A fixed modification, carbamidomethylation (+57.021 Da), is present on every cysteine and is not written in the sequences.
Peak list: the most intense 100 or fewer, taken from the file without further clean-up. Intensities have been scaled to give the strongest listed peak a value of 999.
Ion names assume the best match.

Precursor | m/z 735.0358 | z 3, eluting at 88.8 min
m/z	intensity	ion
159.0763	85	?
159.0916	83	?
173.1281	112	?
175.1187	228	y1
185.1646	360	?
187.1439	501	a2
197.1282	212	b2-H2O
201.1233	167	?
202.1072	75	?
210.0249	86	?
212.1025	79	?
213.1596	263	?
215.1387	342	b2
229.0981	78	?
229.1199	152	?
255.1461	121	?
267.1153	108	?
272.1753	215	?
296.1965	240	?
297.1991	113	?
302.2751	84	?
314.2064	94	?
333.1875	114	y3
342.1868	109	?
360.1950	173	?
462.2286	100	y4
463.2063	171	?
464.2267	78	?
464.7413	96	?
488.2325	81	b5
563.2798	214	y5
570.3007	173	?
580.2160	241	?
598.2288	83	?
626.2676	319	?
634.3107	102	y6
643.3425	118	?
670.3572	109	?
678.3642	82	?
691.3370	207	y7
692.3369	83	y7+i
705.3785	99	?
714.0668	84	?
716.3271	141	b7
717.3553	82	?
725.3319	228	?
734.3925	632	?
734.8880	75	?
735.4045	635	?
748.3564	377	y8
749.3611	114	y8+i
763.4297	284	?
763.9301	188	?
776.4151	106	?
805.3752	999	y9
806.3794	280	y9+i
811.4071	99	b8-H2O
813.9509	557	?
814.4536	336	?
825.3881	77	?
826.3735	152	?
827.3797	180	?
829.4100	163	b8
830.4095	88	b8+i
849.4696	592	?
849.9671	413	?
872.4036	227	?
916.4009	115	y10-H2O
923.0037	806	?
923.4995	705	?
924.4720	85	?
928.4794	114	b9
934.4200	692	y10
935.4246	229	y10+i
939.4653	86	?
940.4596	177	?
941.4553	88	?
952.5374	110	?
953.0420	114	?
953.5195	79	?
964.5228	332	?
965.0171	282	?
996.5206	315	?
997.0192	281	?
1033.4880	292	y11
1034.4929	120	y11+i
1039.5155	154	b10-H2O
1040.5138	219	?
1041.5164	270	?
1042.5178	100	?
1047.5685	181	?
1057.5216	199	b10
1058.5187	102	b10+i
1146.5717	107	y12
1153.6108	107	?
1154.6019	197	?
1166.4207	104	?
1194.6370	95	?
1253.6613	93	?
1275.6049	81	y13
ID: TLDGTPMIVEIVEGGGATESAR
Posterior probability: 0.99
Modifications: none
Chemical formula: C92H155N25O35S
Intensity explained: 32%
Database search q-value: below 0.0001
Species: Ectocarpus siliculosus
Neutral mass: 2202.086 Da
Order not shown by the fragments: T1-L2, D3-T5, P6-M7, S20-A21

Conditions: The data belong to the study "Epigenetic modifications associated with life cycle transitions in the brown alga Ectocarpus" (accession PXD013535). Species of origin: Ectocarpus siliculosus. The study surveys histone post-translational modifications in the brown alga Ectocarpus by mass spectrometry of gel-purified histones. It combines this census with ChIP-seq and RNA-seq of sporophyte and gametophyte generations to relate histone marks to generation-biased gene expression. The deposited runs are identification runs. Experimental condition: strain: Ec32; material: histones from isolated nuclei; extract: acid-extracted histones, SDS-PAGE gel band, protease digest. Proteins were subjected to digestion with trypsin. The instrument in this experiment was Q Exactive HF-X; ions were fragmented by HCD.